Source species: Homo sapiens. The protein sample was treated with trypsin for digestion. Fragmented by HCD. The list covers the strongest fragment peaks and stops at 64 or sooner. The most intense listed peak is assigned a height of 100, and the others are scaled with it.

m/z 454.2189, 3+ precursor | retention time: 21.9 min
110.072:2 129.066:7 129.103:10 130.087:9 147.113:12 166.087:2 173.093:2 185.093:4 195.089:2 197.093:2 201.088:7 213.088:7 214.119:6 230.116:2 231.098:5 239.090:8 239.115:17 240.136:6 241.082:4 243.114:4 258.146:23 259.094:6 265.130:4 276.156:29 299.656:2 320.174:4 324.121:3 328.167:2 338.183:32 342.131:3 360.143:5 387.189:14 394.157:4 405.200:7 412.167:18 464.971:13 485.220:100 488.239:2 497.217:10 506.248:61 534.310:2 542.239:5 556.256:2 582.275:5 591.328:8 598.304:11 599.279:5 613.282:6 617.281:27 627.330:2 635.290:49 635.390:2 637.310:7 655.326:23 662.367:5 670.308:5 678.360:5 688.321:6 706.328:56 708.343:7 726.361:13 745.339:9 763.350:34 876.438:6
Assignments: y(1) +K (147.113), y(2) +E (276.156), y(3) +E (405.200), y(4) +T (506.248), y(5) +E (635.290), y(6) +A (706.328), y(7) +G (763.350), y(8) +L (876.438), b(2) +TH (239.115), b(3) +V (338.183), b(4) +M(ox) (485.220), b(4)++ (243.114), b(5) +L (598.304), b(5)++ (299.656), b(6) +G (655.326), b(6)++ (328.167), b(7) +A (726.361), y(1)-H2O (129.103), y(1)-NH3 (130.087), y(2)-H2O (258.146), y(3)-H2O (387.189), y(4)-H2O (488.239), y(5)-H2O (617.281), y(6)-H2O (688.321), y(7)-H2O (745.339), b(3)-H2O (320.174), b(5)-CH4SO (534.310), b(6)-CH4SO (591.328), b(6)-H2O (637.310), b(7)-CH4SO (662.367), a(6) (627.330), internal GA (129.066), internal AE-CO (173.093), internal AE (201.088), internal ET-H2O (213.088), internal ET (231.098), internal EE-H2O (241.082), internal EE (259.094), internal ETE-H2O (342.131), internal ETE (360.143), Imm-H (110.072)
Ranked matches:
* THVM(ox)LGAETEEK (secure)
Chemical formula: C56H93N15O22S
Calculated mass: 1359.6340 Da
Intensity explained: 84%
Bonds covered: 10 of 11
Measured neutral mass: 1359.635 Da
Order not fixed by the main ion series: T1-H2